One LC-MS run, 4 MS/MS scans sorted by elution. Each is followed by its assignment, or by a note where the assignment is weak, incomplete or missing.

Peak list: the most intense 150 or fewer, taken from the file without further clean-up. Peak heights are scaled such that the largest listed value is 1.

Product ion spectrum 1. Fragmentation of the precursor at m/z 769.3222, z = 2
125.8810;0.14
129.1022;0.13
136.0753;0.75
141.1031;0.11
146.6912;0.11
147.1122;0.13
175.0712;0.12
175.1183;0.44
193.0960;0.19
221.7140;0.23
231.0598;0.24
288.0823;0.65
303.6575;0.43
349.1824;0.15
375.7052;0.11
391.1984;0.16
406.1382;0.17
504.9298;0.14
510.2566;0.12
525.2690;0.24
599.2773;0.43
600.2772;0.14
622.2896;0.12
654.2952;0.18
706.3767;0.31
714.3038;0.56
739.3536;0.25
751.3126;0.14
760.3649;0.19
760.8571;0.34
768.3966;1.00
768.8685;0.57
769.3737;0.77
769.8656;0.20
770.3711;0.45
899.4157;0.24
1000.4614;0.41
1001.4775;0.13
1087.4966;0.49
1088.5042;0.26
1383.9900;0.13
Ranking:
#1 DDGYSTK(cam)DSYSSR	75%
#2 something unlisted	25%
Identified fragments:
  136.0753 imm(Y)
  288.0823 b3
  714.3038 y6
  1087.4966 y9
  175.1183 y1
  599.2773 y5
  1000.4614 y8
  1088.5042 y9 iso1
  231.0598 b2
  899.4157 y7
  654.2952 y11++
  349.1824 y3
  600.2772 y5 iso1
  175.0712 int. SS

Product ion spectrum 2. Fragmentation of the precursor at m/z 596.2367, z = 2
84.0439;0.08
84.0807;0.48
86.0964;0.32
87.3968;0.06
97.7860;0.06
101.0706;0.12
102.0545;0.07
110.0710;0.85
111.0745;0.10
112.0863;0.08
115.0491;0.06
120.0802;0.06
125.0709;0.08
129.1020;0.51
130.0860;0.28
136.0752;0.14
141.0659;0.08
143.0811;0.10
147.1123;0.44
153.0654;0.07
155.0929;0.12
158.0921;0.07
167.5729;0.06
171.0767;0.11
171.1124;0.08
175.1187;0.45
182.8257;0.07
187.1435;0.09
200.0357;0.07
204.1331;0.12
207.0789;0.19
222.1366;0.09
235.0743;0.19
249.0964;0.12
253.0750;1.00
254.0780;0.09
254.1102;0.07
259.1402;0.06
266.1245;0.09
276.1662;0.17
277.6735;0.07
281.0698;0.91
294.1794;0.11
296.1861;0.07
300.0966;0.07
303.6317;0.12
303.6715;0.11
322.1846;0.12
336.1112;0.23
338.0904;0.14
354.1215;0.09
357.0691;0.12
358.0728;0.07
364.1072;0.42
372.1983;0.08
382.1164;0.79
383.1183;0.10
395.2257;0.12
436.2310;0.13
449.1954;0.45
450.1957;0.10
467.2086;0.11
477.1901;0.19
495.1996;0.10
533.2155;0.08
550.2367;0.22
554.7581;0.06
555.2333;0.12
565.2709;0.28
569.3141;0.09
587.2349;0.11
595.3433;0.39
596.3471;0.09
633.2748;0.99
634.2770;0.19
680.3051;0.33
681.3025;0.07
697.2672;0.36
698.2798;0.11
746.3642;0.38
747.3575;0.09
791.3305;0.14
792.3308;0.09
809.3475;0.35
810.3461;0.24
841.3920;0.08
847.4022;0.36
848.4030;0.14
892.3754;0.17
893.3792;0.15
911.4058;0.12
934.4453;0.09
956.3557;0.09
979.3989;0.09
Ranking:
#1 C(pyrocam)HTIM(ox)NC(cam)TR	75%
#2 something unlisted	25%
Identified fragments:
  253.0750 a2
  633.2748 y5-CH4SO
  281.0698 b2
  110.0710 imm(H)
  382.1164 b3
  175.1187 y1
  364.1072 b3-H2O
  746.3642 y6-CH4SO
  847.4022 y7-CH4SO
  697.2672 y5
  86.0964 imm(L/I)
  550.2367 y4
  477.1901 b4-H2O
  634.2770 y5-CH4SO iso1
  276.1662 y2
  848.4030 y7-CH4SO iso1
  911.4058 y7
  467.2086 a4
  587.2349 parent-H2O++
  383.1183 b3 iso1
  111.0745 imm(H) iso1
  495.1996 b4
  354.1215 a3
  254.0780 a2 iso1
  533.2155 y4-NH3
  112.0863 imm(R-NH3)
  158.0921 y1-NH3
  259.1402 y2-NH3

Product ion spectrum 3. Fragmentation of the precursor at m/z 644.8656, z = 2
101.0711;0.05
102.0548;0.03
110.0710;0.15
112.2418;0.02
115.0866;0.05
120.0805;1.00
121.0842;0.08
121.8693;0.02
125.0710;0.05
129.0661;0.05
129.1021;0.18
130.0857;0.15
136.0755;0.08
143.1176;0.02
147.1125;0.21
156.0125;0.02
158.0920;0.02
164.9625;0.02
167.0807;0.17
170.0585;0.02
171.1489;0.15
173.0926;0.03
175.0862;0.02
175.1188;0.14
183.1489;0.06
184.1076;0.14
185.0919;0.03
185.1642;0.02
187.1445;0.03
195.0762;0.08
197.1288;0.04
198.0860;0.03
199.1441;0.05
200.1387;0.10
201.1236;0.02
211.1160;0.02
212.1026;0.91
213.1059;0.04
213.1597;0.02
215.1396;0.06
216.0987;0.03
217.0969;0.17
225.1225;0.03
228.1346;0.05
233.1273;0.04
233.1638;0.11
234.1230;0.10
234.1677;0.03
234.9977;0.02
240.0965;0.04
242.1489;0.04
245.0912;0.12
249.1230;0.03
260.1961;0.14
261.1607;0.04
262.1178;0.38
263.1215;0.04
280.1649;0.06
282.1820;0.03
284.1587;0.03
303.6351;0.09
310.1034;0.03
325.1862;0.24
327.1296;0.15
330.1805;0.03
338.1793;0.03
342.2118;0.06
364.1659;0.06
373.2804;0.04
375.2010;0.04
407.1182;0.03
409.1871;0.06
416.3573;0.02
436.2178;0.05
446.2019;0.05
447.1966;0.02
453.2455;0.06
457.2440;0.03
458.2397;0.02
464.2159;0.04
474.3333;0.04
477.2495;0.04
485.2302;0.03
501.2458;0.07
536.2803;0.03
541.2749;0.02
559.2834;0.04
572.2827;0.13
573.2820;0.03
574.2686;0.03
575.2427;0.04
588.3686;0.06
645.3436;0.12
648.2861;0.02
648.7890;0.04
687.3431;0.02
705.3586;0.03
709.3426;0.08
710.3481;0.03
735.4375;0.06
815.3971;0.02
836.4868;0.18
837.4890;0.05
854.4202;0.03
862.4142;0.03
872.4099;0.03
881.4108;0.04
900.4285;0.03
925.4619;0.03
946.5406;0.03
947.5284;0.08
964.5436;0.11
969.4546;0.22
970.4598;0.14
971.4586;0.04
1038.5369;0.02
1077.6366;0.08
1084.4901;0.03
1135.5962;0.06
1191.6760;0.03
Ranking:
#1 PNLQTFNTILK	99%
Molecular formula: C59H97N15O17
Identified fragments:
  120.0805 imm(F)
  212.1026 b2
  262.1178 int. FN
  325.1862 b3
  147.1125 y1
  129.1021 y1-H2O
  836.4868 y7
  130.0857 y1-NH3
  184.1076 a2
  260.1961 y2
  964.5436 y8
  200.1387 int. NL-CO
  234.1230 int. FN-CO
  195.0762 b2-NH3
  1077.6366 y9
  121.0842 imm(F) iso1
  588.3686 y5
  735.4375 y6
  453.2455 b4
  215.1396 int. TI
  101.0711 imm(Q)
  837.4890 y7 iso1
  228.1346 int. NL
  436.2178 b4-NH3
  197.1288 int. TI-H2O
  263.1215 int. FN iso1
  373.2804 y3
  213.1059 b2 iso1
  242.1489 int. LQ
  464.2159 int. TFNT
  1191.6760 y10
  946.5406 y8-H2O
  536.2803 b5-H2O
  187.1445 int. TI-CO
  216.0987 int. NT
  249.1230 int. TF
  198.0860 int. NT-H2O
  815.3971 b7

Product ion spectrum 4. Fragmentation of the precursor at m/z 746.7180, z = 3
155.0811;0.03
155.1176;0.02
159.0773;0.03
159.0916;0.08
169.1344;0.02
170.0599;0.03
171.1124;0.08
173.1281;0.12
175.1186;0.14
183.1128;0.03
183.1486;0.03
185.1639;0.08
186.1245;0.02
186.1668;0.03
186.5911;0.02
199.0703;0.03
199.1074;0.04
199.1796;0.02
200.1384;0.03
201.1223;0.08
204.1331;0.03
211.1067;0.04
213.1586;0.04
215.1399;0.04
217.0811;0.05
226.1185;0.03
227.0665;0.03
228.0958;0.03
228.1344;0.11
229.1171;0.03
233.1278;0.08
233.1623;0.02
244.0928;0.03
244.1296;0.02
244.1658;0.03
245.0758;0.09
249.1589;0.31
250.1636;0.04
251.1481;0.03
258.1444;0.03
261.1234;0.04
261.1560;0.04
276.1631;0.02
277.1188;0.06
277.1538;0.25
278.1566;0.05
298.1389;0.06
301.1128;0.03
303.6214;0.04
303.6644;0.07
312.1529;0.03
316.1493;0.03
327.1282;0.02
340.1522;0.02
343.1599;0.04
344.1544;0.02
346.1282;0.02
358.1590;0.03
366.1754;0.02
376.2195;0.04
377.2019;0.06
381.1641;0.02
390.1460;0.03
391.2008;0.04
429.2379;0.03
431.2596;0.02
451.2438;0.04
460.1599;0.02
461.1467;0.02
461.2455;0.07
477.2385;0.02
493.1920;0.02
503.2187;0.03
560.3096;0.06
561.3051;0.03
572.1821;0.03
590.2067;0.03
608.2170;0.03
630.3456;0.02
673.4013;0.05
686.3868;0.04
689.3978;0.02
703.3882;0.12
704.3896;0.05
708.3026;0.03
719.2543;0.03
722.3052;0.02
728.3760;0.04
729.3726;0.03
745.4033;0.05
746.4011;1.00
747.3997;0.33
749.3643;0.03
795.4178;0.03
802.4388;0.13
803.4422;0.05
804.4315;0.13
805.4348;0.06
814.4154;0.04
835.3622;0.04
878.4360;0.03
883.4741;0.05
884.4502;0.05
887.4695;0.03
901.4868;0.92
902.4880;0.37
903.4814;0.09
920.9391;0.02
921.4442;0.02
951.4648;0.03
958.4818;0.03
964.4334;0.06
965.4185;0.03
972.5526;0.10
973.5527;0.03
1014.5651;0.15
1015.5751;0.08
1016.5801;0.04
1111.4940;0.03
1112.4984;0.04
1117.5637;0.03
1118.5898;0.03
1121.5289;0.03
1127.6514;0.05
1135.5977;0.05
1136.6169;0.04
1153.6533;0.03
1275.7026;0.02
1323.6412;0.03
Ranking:
#1 YLVQDTDEFILPTGANK(cam)TR	70%
#2 something unlisted	30%
Identified fragments:
  901.4868 y8
  902.4880 y8 iso1
  249.1589 a2
  277.1538 b2
  1014.5651 y9
  175.1186 y1
  804.4315 y7
  703.3882 y6
  1015.5751 y9 iso1
  805.4348 y7 iso1
  964.4334 b8
  1127.6514 y10
  704.3896 y6 iso1
  278.1566 b2 iso1
  883.4741 y8-H2O
  884.4502 y8-NH3
  1112.4984 b9 iso1
  1016.5801 y9 iso2
  250.1636 a2 iso1
  376.2195 b3
  343.1599 int. VQD
  451.2438 y8++
  1111.4940 b9
  493.1920 int. TDEF
  276.1631 y2
  344.1544 int. TGAN

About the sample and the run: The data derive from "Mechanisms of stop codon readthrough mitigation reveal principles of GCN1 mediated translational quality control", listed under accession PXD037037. The study's record names Caenorhabditis elegans and Homo sapiens. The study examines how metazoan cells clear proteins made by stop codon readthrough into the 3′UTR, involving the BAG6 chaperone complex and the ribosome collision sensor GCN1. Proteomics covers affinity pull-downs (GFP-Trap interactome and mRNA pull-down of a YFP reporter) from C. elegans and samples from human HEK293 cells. The proteins were cleaved with trypsin. These are HCD spectra acquired on Q Exactive HF.